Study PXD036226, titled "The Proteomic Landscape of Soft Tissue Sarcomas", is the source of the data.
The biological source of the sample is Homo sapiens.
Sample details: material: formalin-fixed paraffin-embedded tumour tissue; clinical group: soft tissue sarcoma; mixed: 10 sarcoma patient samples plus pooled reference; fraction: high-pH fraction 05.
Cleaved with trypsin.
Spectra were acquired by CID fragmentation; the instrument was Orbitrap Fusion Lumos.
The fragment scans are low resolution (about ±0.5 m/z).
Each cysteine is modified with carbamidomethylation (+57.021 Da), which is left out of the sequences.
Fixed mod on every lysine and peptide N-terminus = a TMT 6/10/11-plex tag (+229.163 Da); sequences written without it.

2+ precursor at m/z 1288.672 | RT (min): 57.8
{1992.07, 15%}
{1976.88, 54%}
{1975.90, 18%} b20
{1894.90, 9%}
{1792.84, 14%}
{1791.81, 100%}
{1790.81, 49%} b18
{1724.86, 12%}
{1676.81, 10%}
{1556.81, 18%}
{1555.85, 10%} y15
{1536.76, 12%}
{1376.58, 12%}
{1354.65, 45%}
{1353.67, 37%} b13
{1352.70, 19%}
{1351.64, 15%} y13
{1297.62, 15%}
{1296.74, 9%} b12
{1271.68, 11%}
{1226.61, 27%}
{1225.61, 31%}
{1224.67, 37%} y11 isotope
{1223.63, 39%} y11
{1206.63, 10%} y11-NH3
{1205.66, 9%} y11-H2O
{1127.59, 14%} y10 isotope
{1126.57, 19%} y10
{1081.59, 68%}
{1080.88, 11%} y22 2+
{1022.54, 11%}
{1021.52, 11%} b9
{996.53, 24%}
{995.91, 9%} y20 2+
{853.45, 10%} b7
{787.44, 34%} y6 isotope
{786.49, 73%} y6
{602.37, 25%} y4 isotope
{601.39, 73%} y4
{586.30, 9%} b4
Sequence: GEP[+15.9949]GPP[+15.9949]GPAGFAGPPGADGQPGAK (35%)
Observed mass: 2575.329 Da